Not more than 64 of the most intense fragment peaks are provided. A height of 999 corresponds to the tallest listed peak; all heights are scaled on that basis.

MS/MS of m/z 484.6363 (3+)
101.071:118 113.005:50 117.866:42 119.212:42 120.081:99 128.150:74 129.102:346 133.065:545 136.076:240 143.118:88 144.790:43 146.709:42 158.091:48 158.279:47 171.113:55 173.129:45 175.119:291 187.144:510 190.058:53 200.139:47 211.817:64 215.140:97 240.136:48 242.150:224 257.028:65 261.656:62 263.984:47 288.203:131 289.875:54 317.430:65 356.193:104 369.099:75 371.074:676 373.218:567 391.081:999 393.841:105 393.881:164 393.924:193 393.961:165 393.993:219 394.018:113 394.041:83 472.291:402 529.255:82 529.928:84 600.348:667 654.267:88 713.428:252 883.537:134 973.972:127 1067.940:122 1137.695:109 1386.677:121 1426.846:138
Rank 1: TLAGLLGLIQVPTR
How sure: 0.99
PTMs: none | Elemental formula: C66H118N18O18 | Monoisotopic mass: 1450.8871 Da | Share of listed intensity explained: 36% | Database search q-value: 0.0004 | Measured neutral mass: 1450.887 Da
Peak labels:
101.071: imm. Q
158.091: y1-NH3
175.119: y1
187.144: a2
215.140: b2
242.150: int(LAG)
356.193: y3-NH3
373.218: y3
472.291: y4
600.348: y5
713.428: y6
883.537: y8

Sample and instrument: The sample was obtained from Schistosoma mansoni. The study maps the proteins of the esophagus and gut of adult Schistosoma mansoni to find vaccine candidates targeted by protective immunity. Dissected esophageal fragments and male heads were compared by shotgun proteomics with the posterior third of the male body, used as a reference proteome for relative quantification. Sample details: material: esophageal fragment; time: adult, 45 days after mouse infection. The peptides result from digestion with trypsin.